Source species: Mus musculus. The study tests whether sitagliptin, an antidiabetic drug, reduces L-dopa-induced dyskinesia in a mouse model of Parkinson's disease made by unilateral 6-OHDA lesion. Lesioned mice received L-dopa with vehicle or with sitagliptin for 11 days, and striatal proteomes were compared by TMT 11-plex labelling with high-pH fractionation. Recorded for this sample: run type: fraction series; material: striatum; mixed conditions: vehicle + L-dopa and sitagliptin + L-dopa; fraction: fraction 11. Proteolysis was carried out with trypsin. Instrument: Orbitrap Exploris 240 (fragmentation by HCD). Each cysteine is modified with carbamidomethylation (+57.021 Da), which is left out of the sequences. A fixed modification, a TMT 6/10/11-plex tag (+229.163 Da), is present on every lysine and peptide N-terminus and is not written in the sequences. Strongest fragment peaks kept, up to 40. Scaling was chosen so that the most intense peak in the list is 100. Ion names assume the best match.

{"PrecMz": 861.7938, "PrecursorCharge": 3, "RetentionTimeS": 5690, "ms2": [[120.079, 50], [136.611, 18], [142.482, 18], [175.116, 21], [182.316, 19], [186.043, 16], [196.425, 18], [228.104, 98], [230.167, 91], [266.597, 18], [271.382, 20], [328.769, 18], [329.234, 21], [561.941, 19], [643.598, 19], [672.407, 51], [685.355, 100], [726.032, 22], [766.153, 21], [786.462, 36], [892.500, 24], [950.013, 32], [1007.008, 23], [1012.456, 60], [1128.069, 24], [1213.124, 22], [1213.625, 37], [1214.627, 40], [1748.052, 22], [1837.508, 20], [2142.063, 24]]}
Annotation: y1 175.116 | y5 685.355 | y8 1012.456 | y16++ 1007.008 | y17 2142.063 | y18++ 1128.069 | b1 329.234 | b9++ 672.407 | b11++ 786.462 | b13++ 892.500 | b14++ 950.013 | imm F 120.079 | tag ion 230.167
Best match: VLEALKSSGVEPDDYFLSR [0.90]
Mods: only the fixed ones; Precursor error: -15.5 ppm; Backbone bonds with an ion: 8 of 18; Taxon: Mus musculus; Precursor neutral mass: 2582.360 Da